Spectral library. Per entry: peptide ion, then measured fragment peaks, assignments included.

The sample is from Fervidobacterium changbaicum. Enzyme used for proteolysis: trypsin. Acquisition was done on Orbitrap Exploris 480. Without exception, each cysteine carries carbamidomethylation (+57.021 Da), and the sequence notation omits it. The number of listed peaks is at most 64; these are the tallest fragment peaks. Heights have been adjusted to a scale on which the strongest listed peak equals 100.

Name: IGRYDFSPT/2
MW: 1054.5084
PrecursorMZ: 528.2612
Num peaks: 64
120.081 14 imm(F)
129.102 5
130.050 4
130.086 2
136.076 5 imm(Y)
147.112 1
155.118 2
157.097 3 SP-CO internal
157.133 2
166.086 1
171.112 2 b(2)
174.054 1
175.119 2
185.092 4 SP internal
185.127 1
199.108 11 y(2)-H2O
201.123 1
207.113 2 FS-CO internal
215.139 2
216.099 2
217.118 100 y(2)
226.541 7
226.573 3
229.154 1
233.165 1
235.108 2 FS internal
235.998 1
276.134 3
277.118 2
286.139 2 y(3)-H2O
303.154 1 b(5)^2
304.149 4 y(3)
310.186 1 b(3)-NH3
327.211 5 b(3)
345.155 2
362.693 4
406.209 1
420.206 1 b(7)^2
445.731 2
462.281 1
469.236 1
492.220 2 GRYD internal
507.303 1
533.319 2
587.293 1 b(5)-H2O
588.279 2 b(5)-NH3
605.304 29 b(5)
639.288 1
647.312 2
708.307 2
724.380 4 a(6)
726.325 2
751.397 1
752.370 15 b(6)
781.398 2
793.402 4
794.394 3
795.407 5
804.376 1
809.397 8
811.408 36 a(7)
821.393 28 b(7)-H2O
839.403 47 b(7)
942.429 4 y(8)
Estimated probability: 0.99

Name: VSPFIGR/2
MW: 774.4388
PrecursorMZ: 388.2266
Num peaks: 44
120.081 76 imm(F)
129.102 36
130.086 7
136.075 55
143.118 4
147.044 12
147.113 17
151.965 39
157.132 4
158.092 11 y(1)-NH3
159.113 15 a(2)
173.129 5
175.119 100 y(1)
183.938 7
185.164 5
187.107 9 b(2)
197.130 6
201.123 15
203.067 4
207.113 9
215.139 8
217.134 10 PF-CO internal
221.127 7
226.530 10
226.560 61
232.139 6 y(2)
245.128 10 PF internal
269.617 4
272.173 4
275.124 10
288.203 28
295.178 22 y(5)^2
345.172 5
345.224 17 y(3)
354.166 4
399.234 4
492.291 23 y(4)
496.252 7
509.236 4
515.313 6
549.279 9
589.346 27 y(5)
676.374 6 y(6)
689.320 4
Estimated probability: 0.99

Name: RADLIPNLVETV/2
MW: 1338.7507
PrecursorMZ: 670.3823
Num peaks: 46
120.081 53
129.102 12
136.075 13
145.732 5
155.118 6
162.092 12
167.081 9
173.128 8
175.119 15
183.149 9
185.164 8
198.124 8
201.123 22 y(2)-H2O
207.113 100
209.092 12
212.103 19
213.159 6
219.134 41 y(2)
226.117 29
226.538 85
226.570 56
229.154 16
235.108 14
240.134 7
250.119 7
281.740 6
325.186 14 b(6)-NH3^2
330.164 11 y(3)-H2O
340.162 9
441.213 7
447.263 8 b(8)^2
456.261 8 b(4)
512.245 12
538.583 5
541.346 13 a(5)
555.234 6
569.337 45 b(5)
677.300 11
681.298 8
780.435 31 b(7)
865.526 17 a(8)
893.523 43 b(8)
964.597 11 a(9)
992.592 26 b(9)
1093.647 9
1121.633 15 b(10)
Estimated probability: 0.99